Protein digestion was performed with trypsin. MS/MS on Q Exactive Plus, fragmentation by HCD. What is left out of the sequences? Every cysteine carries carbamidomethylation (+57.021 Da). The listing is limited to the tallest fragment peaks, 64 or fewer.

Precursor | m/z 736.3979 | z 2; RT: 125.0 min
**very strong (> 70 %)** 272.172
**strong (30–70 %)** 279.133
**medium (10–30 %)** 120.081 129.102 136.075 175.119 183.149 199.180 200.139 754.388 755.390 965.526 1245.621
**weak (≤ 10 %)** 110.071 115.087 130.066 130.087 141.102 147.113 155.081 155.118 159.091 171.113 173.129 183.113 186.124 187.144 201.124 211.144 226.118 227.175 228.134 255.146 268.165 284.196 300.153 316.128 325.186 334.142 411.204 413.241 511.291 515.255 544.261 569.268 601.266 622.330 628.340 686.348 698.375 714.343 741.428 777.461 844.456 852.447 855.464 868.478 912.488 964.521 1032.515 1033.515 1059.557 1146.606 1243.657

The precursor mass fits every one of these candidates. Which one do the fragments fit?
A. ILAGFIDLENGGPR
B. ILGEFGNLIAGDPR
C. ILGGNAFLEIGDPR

B, sequence ILGEFGNLIAGDPR. Count the b and y ions that match: 4 for A, 13 for B and 6 for C.

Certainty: 99%
Annotation: 120.081 is imm. F; 171.113 is internal LG; 175.119 is y1; 199.180 is a2; 200.139 is internal NL-CO; 227.175 is b2; 228.134 is internal NL; 255.146 is y2-NH3; 272.172 is y2; 284.196 is b3; 300.153 is internal LGE; 316.128 is internal GEF-H2O; 334.142 is internal GEF; 413.241 is b4; 515.255 is y5; 628.340 is y6; 714.343 is b7-NH3; 741.428 is y7; 844.456 is b8; 855.464 is y8; 912.488 is y9; 1059.557 is y10; 1245.621 is y12